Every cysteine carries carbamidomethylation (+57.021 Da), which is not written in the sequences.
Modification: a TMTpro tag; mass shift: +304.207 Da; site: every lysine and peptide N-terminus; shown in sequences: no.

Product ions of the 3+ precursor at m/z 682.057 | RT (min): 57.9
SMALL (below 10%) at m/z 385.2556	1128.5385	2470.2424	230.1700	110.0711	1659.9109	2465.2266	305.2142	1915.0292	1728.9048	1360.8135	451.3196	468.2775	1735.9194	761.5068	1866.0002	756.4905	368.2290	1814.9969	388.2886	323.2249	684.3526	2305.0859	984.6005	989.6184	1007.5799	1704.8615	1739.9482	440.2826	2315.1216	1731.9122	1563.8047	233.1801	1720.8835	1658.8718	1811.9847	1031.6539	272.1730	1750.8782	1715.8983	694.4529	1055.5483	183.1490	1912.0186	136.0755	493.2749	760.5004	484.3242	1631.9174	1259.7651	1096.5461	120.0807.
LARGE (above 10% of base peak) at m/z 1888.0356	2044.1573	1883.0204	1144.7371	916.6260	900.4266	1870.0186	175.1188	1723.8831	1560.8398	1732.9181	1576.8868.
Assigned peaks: 175.1188 (y1 +R), 385.2556 (y3 +PL), 484.3242 (y4 +V), 916.6260 (y5 +K), 1031.6539 (y6 +D), 1144.7371 (y7 +L), 1259.7651 (y8 +D), 1360.8135 (y9 +T), 1576.8868 (y11 +SE), 468.2775 (b1 +Y), 684.3526 (b3 +SE), 900.4266 (b5 +TD), 1128.5385 (b7 +LD), 1560.8398 (b8 +K), 1659.9109 (b9 +V), 368.2290 (y3-17), 1739.9482 (b10-17), 440.2826 (a1), 1631.9174 (a9), 2044.1573 (precursor), 136.0755 (imm. Y), 305.2142 (cleaved tag)
Best hit: YSETDLDKVPLR (very high)
Modified residues: only the fixed ones
Formula: C79[13C]14H152N18[15N]4O28
Monoisotopic mass: 2043.1498 Da
Share of listed intensity explained: 41%
Backbone bonds with an ion: 9 of 11

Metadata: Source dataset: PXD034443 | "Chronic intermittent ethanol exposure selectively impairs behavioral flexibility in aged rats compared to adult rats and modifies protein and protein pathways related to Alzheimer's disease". Organism: Rattus norvegicus. Peptides were produced with trypsin as the protease. For these measurements the instrument was Q Exactive HF.